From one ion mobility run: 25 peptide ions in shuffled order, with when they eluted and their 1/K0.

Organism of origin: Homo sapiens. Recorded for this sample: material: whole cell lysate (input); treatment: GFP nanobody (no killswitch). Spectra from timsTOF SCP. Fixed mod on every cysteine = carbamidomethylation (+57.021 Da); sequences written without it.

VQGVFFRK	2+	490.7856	22.6	0.842
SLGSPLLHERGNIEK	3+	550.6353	24.0	0.811
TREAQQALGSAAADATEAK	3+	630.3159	21.3	0.930
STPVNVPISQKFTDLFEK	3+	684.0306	48.0	0.859
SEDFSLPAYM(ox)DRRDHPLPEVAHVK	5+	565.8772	32.6	0.853
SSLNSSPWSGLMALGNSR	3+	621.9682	50.1	0.892
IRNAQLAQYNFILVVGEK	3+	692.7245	46.5	0.972
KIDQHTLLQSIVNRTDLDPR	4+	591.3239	41.6	0.883
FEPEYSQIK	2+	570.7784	24.7	0.891
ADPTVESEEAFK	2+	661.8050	23.5	0.923
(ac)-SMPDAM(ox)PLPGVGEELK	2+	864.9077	51.7	1.112
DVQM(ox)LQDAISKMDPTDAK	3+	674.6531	40.6	0.912
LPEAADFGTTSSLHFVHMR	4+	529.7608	39.7	0.830
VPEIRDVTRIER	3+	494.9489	26.0	0.751
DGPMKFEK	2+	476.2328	16.7	0.837
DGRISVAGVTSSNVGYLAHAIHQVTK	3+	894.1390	44.2	1.123
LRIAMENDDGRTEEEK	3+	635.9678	19.0	0.894
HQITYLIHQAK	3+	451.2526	20.6	0.773
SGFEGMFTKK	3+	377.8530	28.0	0.690
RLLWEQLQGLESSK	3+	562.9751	42.4	0.874
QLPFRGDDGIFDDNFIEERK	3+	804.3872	43.4	1.010
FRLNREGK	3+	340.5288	12.2	0.669
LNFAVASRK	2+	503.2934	21.1	0.875
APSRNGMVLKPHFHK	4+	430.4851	15.5	0.733
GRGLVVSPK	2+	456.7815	15.3	0.842